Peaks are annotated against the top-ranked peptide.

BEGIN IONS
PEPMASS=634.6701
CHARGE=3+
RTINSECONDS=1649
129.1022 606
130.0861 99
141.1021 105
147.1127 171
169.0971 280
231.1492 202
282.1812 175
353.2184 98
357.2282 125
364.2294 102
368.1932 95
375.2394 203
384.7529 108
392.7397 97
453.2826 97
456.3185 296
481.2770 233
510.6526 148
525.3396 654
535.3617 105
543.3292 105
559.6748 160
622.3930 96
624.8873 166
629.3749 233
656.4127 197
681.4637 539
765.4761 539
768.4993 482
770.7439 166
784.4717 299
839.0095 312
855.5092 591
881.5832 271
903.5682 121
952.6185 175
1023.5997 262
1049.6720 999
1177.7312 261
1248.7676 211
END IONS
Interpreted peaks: {"y4++": 231.1492, "y6": 629.3749, "y3-NH3": 357.2282}
Ranking:
#1 TGTPMWSQTVAIPASAKR, 60%
#2 other, 40%
Neutral mass: 1900.988 Da
Further peaks fit a co-eluting peptide: KVFPAIAGAPALSPKPLVK, charge 3, m/z 635.40; its peaks: y1 147.1127, b3 375.2394, y4 456.3185, b5 543.3292, b6 656.4127, y6 681.4637, y7 768.4993, b8 784.4717, b9 855.5092, y8 881.5832, y9 952.6185, b11 1023.5997, y10 1049.6720, y12 1177.7312, y13 1248.7676

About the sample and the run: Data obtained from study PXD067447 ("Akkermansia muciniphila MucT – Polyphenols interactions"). Organism(s): Akkermansia muciniphila ATCC BAA-835. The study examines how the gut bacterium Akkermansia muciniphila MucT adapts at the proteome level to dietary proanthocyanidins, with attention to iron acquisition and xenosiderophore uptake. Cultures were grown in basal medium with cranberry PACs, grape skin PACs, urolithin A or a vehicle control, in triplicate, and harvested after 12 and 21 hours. Recorded for this sample: strain: MucT (ATCC BAA-835); material: cells; medium: basal medium; treatment: vehicle control; time: 12 h. Proteins were cut into peptides with trypsin. Acquired on Orbitrap Exploris 480 with HCD.